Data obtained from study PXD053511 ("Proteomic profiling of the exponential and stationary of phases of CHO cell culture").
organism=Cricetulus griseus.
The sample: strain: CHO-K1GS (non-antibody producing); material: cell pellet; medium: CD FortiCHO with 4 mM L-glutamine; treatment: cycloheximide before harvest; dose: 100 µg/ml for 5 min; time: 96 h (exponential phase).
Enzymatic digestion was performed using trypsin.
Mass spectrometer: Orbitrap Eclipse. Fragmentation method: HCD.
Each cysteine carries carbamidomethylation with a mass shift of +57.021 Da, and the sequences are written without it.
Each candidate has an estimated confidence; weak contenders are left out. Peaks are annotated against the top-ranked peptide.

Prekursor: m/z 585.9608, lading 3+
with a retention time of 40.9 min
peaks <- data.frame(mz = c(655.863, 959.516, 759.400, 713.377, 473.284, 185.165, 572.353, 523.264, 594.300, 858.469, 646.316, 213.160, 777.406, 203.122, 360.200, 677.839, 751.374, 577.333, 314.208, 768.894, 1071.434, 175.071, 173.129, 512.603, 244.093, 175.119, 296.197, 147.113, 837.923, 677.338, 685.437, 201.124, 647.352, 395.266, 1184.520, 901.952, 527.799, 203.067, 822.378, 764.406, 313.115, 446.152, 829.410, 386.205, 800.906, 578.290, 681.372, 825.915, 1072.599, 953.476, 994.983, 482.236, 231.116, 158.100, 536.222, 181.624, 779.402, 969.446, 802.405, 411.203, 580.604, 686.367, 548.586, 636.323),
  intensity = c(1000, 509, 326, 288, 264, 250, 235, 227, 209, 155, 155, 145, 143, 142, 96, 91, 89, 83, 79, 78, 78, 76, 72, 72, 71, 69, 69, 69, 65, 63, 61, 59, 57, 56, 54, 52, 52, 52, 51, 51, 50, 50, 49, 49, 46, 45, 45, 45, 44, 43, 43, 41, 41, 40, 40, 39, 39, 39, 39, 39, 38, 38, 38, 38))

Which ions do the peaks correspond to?
- 175.119: y1
- 360.200: y3
- 473.284: y4
- 572.353: y5
- 685.437: y6
- 655.863: y11++
- 713.377: y12++
- 777.406: y13++
- 203.067: b2
- 446.152: b4
- 1071.434: b9
- 536.222: b9++
- 1184.520: b10
- 647.352: y11-NH3++
- 768.894: y13-NH3++
- 313.115: b3-H2O
- 175.071: a2

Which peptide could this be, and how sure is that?
DSQDPERDQLVIQGR [99%]

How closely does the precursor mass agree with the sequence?
Calc. m/z 585.9589, error +3.3 ppm.

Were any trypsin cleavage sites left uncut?
The number of missed sites is 1: after R7.

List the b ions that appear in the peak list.
b2, b4, b9 and b10.